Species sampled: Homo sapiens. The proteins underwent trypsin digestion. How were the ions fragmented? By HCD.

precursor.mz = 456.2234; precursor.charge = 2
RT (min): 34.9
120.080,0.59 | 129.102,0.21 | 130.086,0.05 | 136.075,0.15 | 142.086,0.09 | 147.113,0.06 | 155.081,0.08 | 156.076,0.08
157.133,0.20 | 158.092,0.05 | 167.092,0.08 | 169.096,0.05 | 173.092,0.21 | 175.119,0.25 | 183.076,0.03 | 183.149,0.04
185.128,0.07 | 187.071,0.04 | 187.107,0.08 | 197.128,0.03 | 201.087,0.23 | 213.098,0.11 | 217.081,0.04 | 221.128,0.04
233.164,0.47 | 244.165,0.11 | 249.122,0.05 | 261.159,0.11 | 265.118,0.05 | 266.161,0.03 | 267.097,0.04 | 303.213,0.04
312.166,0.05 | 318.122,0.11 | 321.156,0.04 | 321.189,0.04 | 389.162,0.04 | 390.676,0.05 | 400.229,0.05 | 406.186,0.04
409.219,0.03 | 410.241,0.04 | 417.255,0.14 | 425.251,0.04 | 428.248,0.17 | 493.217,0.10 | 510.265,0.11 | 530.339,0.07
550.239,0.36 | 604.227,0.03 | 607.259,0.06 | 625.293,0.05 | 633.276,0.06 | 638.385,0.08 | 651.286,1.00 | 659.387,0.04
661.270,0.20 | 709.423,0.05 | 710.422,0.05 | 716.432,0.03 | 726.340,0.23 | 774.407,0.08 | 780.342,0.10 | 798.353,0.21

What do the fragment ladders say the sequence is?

Precursor record: m/z 456.2234 | charge 2+ | neutral mass 910.432 Da.

y ions, from the C-terminus, starting at water plus a proton (19.018):
y1 175.119: +156.101 = R
y3 406.186: +231.067 = a gap (could be A + C(+57.02), in either order)
y4 493.217: +87.031 = S
y5 550.239: +57.022 = G
y6 651.286: +101.047 = T
y7 798.353: +147.067 = F
MH+ exceeds the last y ion by 113.09, corresponding to L/I

Combined: LFTGS(231.067 Da)R. These steps give only the mass of each gap. Each L may be isoleucine.

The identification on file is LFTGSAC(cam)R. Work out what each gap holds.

231.067: AC(cam), 231.068 by calculation
Its calculated mass is 910.433 Da, and the precursor gives 910.432.

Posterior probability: 0.99
Peak assignments: y1 at 175.12, y3 at 406.19, y4 at 493.22, y5 at 550.24, y6 at 651.29, y7 at 798.35, b2 at 261.16, y1-NH3 at 158.09, y2-NH3 at 318.12, y3-NH3 at 389.16, y6-H2O at 633.28, y7-H2O at 780.34, y7-H2O^2 at 390.68, a2 at 233.16, internal-FT-CO at 221.13, internal-FT at 249.12, Imm-F at 120.08